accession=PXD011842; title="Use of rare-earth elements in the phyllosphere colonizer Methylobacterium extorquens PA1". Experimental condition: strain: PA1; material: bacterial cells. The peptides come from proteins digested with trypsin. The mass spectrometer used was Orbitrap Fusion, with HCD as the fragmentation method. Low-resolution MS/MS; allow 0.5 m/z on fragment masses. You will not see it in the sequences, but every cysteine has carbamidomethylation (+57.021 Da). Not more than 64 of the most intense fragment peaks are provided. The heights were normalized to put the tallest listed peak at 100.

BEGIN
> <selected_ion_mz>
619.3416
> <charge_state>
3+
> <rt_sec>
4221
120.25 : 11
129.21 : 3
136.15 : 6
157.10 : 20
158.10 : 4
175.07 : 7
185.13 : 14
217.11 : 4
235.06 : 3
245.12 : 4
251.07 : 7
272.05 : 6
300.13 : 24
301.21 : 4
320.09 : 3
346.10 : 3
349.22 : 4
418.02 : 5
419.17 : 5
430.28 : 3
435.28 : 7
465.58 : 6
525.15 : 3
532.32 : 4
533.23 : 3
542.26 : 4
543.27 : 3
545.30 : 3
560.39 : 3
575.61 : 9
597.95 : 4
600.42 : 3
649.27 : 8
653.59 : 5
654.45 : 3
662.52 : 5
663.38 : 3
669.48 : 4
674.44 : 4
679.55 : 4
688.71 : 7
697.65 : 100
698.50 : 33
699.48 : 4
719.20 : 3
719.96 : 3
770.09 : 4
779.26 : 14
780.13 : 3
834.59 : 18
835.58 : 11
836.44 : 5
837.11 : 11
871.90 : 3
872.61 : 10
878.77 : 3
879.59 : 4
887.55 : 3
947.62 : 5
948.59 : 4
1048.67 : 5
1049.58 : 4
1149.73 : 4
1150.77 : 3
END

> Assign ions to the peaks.
y1	175.07
y4	430.28
y6	600.42
y8	834.59
y8++	418.02
y9	947.62
y10	1048.67
y11	1149.73
y11++	575.61
y14++	779.26
b2	185.13
b3	300.13
b5	560.39
b5-H2O	542.26
a2 or y1-H2O	157.10
y13++ or y7	697.65
imm. F	120.25
imm. Y	136.15
y8 isotope	835.58
y10 isotope	1049.58
y11 isotope	1150.77

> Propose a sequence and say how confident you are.
IADYPFTTLHPGLGVVR, probability 99%

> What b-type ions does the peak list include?
b2, b3 and b5.

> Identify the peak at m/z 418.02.
Ion: y8++. m/z: 418.02. Corresponds to the last 8 residues (HPGLGVVR), charge 2+.